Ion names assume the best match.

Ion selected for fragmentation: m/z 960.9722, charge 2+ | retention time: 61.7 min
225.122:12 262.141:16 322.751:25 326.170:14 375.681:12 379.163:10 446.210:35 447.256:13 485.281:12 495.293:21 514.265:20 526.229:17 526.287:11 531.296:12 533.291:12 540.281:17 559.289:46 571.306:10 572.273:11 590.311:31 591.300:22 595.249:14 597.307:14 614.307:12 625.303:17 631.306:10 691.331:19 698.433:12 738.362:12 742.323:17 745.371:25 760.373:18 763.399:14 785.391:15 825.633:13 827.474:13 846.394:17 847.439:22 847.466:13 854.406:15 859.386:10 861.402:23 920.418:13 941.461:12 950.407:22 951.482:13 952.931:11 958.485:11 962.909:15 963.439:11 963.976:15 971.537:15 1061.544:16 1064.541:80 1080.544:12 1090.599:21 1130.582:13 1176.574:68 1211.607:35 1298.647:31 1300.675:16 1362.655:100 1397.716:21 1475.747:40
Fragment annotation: y2 (262.141), y5 (590.311), y8 (847.439), y10 (1061.544), y11 (1176.574), y12 (1362.655), y13 (1475.747), y13^2 (738.362), b4 (446.210), b5 (559.289), b6 (745.371), y4-H2O (485.281), b5-CH4SO (495.293), b8-H2O (941.461), a5 (531.296), internal LWDV (514.265)
Candidate peptides: {"GM[+15.9949]IQLWDVDSGLSQLDK": "probable"}
Mods: oxidation on M2; Molecular formula: C83H133N21O29S; Precursor mass error: -0.0 ppm; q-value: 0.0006; Protein match: 26S proteasome non-ATPase regulatory subunit 2 homolog A (RPN1A, Q9SIV2); Location: 420-436; Species: Arabidopsis thaliana; Neutral mass: 1919.930 Da; Termini: one end was not made by the enzyme; Order not fixed by the main ion series: G1-Q4, V8-D9, S10-L12, S13-L15, D16-K17

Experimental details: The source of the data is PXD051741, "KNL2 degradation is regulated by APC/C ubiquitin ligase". Biological source: Arabidopsis thaliana. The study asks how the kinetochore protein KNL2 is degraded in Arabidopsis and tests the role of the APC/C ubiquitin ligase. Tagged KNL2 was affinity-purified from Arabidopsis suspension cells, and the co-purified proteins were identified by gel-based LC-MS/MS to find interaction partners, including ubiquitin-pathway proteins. Proteolysis: trypsin. MS instrument: maXis.